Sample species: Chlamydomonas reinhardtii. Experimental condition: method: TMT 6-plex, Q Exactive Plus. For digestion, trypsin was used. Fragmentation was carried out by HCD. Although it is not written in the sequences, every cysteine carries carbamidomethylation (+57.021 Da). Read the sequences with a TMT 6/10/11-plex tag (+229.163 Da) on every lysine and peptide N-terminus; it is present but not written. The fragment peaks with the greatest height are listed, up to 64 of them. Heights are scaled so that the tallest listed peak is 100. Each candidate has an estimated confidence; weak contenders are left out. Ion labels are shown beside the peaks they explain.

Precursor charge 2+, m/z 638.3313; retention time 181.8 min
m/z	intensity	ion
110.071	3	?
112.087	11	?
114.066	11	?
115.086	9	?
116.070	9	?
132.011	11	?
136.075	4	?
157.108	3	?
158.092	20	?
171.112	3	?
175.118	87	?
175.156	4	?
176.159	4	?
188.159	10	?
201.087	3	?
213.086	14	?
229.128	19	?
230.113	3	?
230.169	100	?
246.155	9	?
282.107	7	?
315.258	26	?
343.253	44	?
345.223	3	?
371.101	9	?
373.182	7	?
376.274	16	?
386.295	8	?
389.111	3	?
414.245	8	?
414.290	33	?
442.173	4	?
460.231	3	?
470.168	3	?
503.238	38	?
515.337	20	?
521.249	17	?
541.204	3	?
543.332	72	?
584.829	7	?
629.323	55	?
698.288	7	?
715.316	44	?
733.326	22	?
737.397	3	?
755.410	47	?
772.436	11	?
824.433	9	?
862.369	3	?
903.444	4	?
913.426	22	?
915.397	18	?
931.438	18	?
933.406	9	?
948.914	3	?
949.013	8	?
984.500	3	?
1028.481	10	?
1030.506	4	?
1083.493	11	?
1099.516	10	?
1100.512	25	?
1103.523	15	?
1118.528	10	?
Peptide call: none found
Measured neutral mass: 1274.648 Da